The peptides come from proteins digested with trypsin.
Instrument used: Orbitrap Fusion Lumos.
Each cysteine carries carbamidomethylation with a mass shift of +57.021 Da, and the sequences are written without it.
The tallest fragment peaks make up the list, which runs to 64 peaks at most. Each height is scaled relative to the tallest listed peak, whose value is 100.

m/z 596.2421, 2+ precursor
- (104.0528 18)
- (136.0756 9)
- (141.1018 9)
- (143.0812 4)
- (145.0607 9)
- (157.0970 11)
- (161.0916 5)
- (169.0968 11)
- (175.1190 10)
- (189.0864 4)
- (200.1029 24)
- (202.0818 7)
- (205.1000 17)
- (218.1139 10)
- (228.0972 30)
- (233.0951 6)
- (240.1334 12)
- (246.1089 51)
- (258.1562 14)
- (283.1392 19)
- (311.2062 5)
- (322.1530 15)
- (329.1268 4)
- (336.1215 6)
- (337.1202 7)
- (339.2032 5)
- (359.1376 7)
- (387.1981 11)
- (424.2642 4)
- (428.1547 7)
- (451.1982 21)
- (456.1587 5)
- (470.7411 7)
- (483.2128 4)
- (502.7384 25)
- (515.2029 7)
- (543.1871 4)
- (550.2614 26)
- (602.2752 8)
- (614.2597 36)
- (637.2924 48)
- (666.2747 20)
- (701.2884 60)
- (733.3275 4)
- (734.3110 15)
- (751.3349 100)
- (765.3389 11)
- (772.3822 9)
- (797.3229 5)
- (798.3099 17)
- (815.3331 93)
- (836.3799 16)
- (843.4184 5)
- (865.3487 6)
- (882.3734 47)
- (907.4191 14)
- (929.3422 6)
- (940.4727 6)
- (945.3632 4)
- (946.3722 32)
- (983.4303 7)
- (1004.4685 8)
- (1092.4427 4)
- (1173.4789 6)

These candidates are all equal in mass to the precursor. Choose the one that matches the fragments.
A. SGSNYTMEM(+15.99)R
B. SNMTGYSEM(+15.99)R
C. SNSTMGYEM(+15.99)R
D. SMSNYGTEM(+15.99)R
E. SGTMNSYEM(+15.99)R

E. Matched fragment ions of the b and y series: 4 for A, 5 for B, 5 for C, 3 for D and 9 for E.

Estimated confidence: 99%
Peak assignments: [(175.1190, "y1"), (322.1530, "y2"), (451.1982, "y3"), (614.2597, "y4"), (701.2884, "y5"), (815.3331, "y6"), (946.3722, "y7"), (145.0607, "b2"), (246.1089, "b3"), (258.1562, "y2-CH4SO"), (387.1981, "y3-CH4SO"), (550.2614, "y4-CH4SO"), (637.2924, "y5-CH4SO"), (751.3349, "y6-CH4SO"), (797.3229, "y6-H2O"), (798.3099, "y6-NH3"), (882.3734, "y7-CH4SO"), (929.3422, "y7-NH3"), (983.4303, "y8-CH4SO"), (515.2029, "y8-H2O 2+"), (228.0972, "b3-H2O"), (359.1376, "b4-H2O"), (218.1139, "a3"), (202.0818, "internal NS"), (205.1000, "internal TM-CO"), (233.0951, "internal TM"), (104.0528, "imm M"), (136.0756, "imm Y")]